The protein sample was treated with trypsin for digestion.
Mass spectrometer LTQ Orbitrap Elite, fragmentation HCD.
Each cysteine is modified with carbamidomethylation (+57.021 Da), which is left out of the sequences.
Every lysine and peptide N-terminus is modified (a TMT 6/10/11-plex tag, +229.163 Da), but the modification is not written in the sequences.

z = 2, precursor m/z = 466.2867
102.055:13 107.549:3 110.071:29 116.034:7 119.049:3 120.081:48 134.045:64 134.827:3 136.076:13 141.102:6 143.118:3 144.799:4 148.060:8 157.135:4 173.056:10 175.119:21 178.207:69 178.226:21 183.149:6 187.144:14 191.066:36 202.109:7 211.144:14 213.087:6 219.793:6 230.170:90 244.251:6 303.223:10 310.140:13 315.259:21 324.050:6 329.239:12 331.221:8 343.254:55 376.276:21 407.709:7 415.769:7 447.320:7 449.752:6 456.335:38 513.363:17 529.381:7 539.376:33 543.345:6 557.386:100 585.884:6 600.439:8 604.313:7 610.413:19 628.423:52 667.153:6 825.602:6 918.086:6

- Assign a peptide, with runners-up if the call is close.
  1. LITAIGD (confident)

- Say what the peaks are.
  557.386 [b3+], 230.170 [tag ion], 134.045 [y1+], 343.254 [b1+], 628.423 [b4+], 456.335 [b2+], 191.066 [y2+], 539.376 [b3-H2O+], 315.259 [a1+], 610.413 [b4-H2O+], 173.056 [y2-H2O+], 116.034 [y1-H2O+]

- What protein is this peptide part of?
  Glycogen phosphorylase, muscle form (Pygm, Q9WUB3), residues 623 to 629 (other genes whose proteins hold it: 1).